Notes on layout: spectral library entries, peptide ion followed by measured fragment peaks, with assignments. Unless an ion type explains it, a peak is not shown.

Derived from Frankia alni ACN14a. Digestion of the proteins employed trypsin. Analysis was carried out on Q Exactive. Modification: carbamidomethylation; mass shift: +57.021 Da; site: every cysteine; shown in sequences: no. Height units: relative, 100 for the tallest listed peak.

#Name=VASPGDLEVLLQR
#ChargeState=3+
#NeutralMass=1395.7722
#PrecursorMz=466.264
m/z	relative abundance %	ion
102.055	36	imm. E
143.118	29	a2+
155.081	7	internal-PG
158.092	7	y1-NH3+
171.113	36	b2+
175.119	56	y1+
185.165	18	internal-VL-CO
199.180	18	internal-LL-CO
201.123	11	internal-DL-CO
213.160	10	internal-VL
227.174	4	internal-LL
229.117	4	internal-DL
242.152	3	internal-LQ
258.145	9	b3+
265.176	8	y4++
270.108	56	internal-PGD
286.151	16	y2-NH3+
303.177	39	y2+
355.197	7	b4+
357.140	26	internal-SPGD
383.193	13	internal-PGDL
399.235	9	y3-NH3+
416.262	95	y3+
509.232	8	b6-H2O+
512.233	16	internal-PGDLE
527.246	12	b6+
529.346	100	y4+
570.324	10	y10++
611.301	10	internal-PGDLEV
622.317	10	b7-H2O+
628.417	70	y5+
640.327	9	b7+
739.442	9	y6-H2O+
751.363	10	b8-H2O+
757.456	26	y6+
769.375	17	b8+
870.541	8	y7+
1042.590	9	y9+
How sure: firm, 99%

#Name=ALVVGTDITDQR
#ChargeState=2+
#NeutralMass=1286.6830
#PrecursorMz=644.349
m/z	relative abundance %	ion
157.097	3	internal-VG
157.134	43	a2+
171.149	27	internal-VV-CO
175.120	7	y1+
185.129	100	b2+
185.166	3	internal-LV-CO
199.144	11	internal-VV
213.160	3	internal-LV
256.165	2	internal-VVG
284.197	62	b3+
285.166	2	y2-H2O+
286.152	3	y2-NH3+
303.177	60	y2+
355.271	3	a4+
373.174	3	internal-VGTD
383.266	3	b4+
401.180	1	y3-NH3+
415.704	2	y7-H2O++
418.203	4	y3+
444.216	5	y8-H2O++
493.748	5	y9-H2O++
502.227	1	y4-NH3+
502.754	1	y9++
519.253	13	y4+
632.335	20	y5+
747.364	14	y6+
848.411	18	y7+
887.422	10	y8-H2O+
905.432	97	y8+
986.491	8	y9-H2O+
1004.501	60	y9+
1103.571	14	y10+
How sure: firm, 99%

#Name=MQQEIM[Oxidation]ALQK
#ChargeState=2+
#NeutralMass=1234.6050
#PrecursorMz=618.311
m/z	relative abundance %	ion
86.097	100	imm. L/I
101.072	18	imm. Q
102.056	18	imm. E
104.053	78	imm. M
129.103	97	y1-H2O+
147.113	14	y1+
243.081	20	b2-NH3+
260.107	35	b2+
275.173	12	y2+
459.292	14	y4+
606.325	14	y5+
719.406	12	y6+
830.431	11	y7-H2O+
848.448	13	y7+
912.510	18	y8-CH4SO+
959.481	11	y8-NH3+
976.518	21	y8+
How sure: firm, 99%

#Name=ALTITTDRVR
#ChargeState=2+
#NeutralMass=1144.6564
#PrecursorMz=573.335
m/z	relative abundance %	ion
86.097	42	imm. L/I
112.087	9	imm. R-NH3
157.134	57	a2+
158.092	6	y1-NH3+
175.119	100	y1+
185.128	41	b2+
187.144	20	internal-LT-CO
215.139	10	internal-LT
268.166	21	b3-H2O+
274.188	12	y2+
286.176	33	b3+
374.211	8	y6++
381.250	9	b4-H2O+
413.263	5	y3-NH3+
430.288	36	y3+
430.752	10	y7++
481.275	37	y8++
528.290	5	y4-NH3+
537.817	13	y9++
564.334	25	precursor-H2O++
629.342	16	y5-NH3+
646.362	6	y5+
729.404	9	y6-H2O+
730.386	35	y6-NH3+
747.414	14	y6+
843.472	12	y7-NH3+
860.493	6	y7+
872.484	9	b8+
943.539	12	y8-H2O+
961.549	8	y8+
971.555	6	b9+
How sure: firm, 99%

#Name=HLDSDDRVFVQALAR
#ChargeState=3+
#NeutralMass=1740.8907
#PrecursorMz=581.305
m/z	relative abundance %	ion
120.081	3	imm. F
158.092	4	y1-NH3+
175.119	18	y1+
223.155	54	a2+
229.129	3	y2-NH3+
246.156	2	y2+
251.150	42	b2+
348.167	5	b3-H2O+
359.240	1	y3+
366.178	4	b3+
420.186	4	b7++
430.279	4	y4+
530.325	30	y9++
550.225	1	b5-H2O+
558.335	9	y5+
568.236	14	b5+
575.299	4	precursor-H2O+++
587.838	72	y10++
592.790	1	b10++
645.356	1	y11++
656.816	6	b11++
688.868	40	y12++
692.337	6	b12++
737.375	1	y13-H2O++
737.870	7	y13-NH3++
746.381	100	y13++
748.877	1	b13++
793.922	1	y14-H2O++
794.414	3	y14-NH3++
802.923	78	y14++
804.471	12	y7+
822.338	2	b7-NH3+
903.539	9	y8+
921.416	1	b8-NH3+
How sure: firm, 99%

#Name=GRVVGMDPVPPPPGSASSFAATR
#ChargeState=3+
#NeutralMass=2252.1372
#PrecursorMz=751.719
m/z	relative abundance %	ion
159.076	3	internal-SA
167.118	5	internal-PP-CO
175.119	11	y1+
195.113	9	internal-PP
216.098	13	internal-GSA
406.708	4	b8++
526.262	14	y11++
574.788	100	y12++
600.324	3	b6+
623.315	52	y13++
671.841	97	y14++
687.358	28	a7+
697.346	5	b7-H2O+
715.356	62	b7+
739.374	4	y7+
812.411	9	b8+
883.483	62	a9+
911.477	90	b9+
954.471	6	y10+
989.491	19	b21++
1051.519	27	y11+
1148.572	43	y12+
1245.619	18	y13+
1342.677	11	y14+
How sure: firm, 99%